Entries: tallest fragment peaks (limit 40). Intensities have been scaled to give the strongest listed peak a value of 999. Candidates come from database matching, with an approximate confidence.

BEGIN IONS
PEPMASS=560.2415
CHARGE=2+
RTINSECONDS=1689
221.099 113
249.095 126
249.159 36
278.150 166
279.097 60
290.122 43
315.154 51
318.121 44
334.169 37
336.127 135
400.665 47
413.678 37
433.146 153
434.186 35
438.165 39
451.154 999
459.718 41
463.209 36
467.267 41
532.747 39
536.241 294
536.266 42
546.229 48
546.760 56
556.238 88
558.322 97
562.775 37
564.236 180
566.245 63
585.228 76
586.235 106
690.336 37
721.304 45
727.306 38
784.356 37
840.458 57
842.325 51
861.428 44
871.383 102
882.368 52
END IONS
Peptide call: [Gln->pyro-Glu]-QHSDIYDMK
Confidence: very strong
Mods: cyclisation to pyroglutamate on the N-terminus
Chemical formula: C48H70N12O17S
Calculated mass: 1118.4703 Da
Matched intensity: 69%
Backbone bonds with an ion: 6 of 8
Order not fixed by the main ion series: Q1-H2, M8-K9
Interpreted peaks: b4 (451.154), a5 (536.241), b5 (564.236), y2 (278.150), b4-H2O (433.146), b3 (336.127), b2 (249.095), a2 (221.099), y7 (871.383), y4 (556.238), int. YD (279.097), b7 (842.325), b5-H2O (546.229), b3-H2O (318.121), b6 (727.306), y6 (784.356)

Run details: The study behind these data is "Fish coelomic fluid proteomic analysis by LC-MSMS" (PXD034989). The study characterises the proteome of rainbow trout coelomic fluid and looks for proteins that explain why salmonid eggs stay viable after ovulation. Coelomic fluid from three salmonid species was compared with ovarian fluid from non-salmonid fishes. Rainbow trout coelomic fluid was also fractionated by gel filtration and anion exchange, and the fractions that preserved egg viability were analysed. Proteins were cut into peptides with trypsin. These spectra were measured on timsTOF Pro.